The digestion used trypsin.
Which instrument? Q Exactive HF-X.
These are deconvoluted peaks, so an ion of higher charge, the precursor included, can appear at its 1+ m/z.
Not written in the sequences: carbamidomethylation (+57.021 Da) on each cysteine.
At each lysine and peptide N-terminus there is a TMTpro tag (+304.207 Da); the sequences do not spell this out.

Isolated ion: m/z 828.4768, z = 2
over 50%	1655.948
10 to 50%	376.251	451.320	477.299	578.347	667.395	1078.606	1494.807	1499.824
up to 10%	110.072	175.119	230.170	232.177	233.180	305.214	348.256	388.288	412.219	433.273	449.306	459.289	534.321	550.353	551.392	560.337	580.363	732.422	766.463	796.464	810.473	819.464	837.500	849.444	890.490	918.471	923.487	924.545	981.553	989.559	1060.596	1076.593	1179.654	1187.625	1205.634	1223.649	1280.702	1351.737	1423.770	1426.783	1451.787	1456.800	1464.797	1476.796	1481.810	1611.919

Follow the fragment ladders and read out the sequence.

The precursor, m/z 828.4768 with charge state 2+, has neutral mass 1654.939 Da.

y series read C-terminus first; origin at water plus a proton (19.018):
y1 451.320: +432.302 = K(+304.21)
y2 580.363: +129.043 = E
y3 667.395: +87.032 = S
y4 766.463: +99.068 = V
y5 837.500: +71.037 = A
y7 981.553: +144.053 = a gap that may be G + S (this step gives no order)
y8 1078.606: +97.053 = P
y9 1179.654: +101.048 = T
y10 1280.702: +101.048 = T
Delta mass, final y ion to intact peptide (MH+): 375.24 = A with the terminal +304.21

b ions read from the N-terminal end; the starting point is a proton (1.007):
b1 376.251: +375.244 = A with the terminal +304.21
b2 477.299: +101.048 = T
b3 578.347: +101.048 = T
b5 732.422: +154.075 = a gap that may be G + P (this step gives no order)
b7 890.490: +158.068 = a gap that may be A + S, or G + T (this step gives no order)
b8 989.559: +99.069 = V
b9 1076.593: +87.034 = S
b10 1205.634: +129.041 = E
Remainder from the last b ion to MH+ minus water: 432.30 = K(+304.21)

Across the two ladders, b 732.422 to the complement of y 981.553: 57.02 = G
Across the two ladders, b 732.422 to the complement of y 837.500: 87.03 = S

The sequence assigned to this spectrum is ATTPGSAVSEK, and its computed mass is 1654.939 Da.

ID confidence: almost certain, 99%
Fragment ions: 1655.948 parent; 1078.606 y8; 578.347 b3; 667.395 y3; 376.251 b1; 451.320 y1; 477.299 b2; 989.559 b8; 305.214 tag ion; 1280.702 y10; 890.490 b7; 560.337 b3-H2O; 766.463 y4; 580.363 y2; 1179.654 y9; 837.500 y5; 1205.634 b10; 348.256 a1; 550.353 a3; 981.553 y7; 1060.596 y8-H2O; 1076.593 b9; 732.422 b5; 1187.625 b10-H2O; 459.289 b2-H2O; 449.306 a2; 412.219 PGSAV internal